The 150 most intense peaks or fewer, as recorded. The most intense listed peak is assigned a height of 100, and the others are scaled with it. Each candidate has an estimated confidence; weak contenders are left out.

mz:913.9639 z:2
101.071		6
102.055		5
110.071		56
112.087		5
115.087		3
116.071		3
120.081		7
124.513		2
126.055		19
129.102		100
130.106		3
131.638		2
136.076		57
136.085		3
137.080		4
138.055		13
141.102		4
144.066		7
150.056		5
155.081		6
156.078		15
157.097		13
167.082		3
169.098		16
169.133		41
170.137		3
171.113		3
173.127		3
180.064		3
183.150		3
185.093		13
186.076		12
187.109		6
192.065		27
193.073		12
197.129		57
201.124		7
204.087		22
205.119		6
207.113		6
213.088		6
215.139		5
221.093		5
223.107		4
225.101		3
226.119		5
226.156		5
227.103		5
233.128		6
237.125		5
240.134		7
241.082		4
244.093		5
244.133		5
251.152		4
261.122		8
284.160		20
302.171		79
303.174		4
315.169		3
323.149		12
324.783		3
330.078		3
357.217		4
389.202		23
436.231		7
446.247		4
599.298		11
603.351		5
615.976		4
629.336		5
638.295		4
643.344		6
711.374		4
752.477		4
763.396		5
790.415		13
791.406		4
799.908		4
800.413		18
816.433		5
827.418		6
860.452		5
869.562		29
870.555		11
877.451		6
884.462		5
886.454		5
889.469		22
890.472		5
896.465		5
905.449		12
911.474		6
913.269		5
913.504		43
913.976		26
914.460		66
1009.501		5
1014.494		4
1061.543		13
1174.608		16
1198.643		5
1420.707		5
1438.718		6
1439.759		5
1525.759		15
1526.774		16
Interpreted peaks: 120.081 F immonium, 129.102 a2, 130.106 a2 isotope, 136.076 Y immonium, 137.080 Y immonium isotope, 157.097 b2, 167.082 SP-18 internal, 169.133 PV-28 internal, 170.137 PV-28 internal isotope, 185.093 SP internal, 187.109 y2-18, 197.129 PV internal, 205.119 y2, 215.139 IT internal, 244.133 a3, 284.160 y3-18, 302.171 y3, 303.174 y3 isotope, 389.202 y4, 436.231 b8-18(2+), 629.336 b12-18(2+), 643.344 b6, 763.396 b14(2+), 790.415 b7, 827.418 y15-17(2+), 889.469 b8, 890.472 b8 isotope, 905.449 precursor-17(2+), 1061.543 b10, 1174.608 b11, 1420.707 b13-18, 1438.718 b13, 1525.759 b14, 1526.774 b14 isotope
Peptide call: GVDKDKFVGDITYSPVS
Conf.: 99%
Matched intensity: 47% | Cleavages seen: 9 of 16 | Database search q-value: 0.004 | Source protein: Lysosomal aspartic protease-like (LOC103508123, A0A3Q0IQP8) | Organism: Diaphorina citri | Neutral mass: 1825.913 Da | Residues whose order the peaks leave open: G1-V2, D3-K6, G9-D10, T12-Y13, V16-S17

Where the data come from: The sample material stems from Diaphorina citri. There was no protease digestion in this experiment. The measurements were made on Orbitrap Fusion Lumos.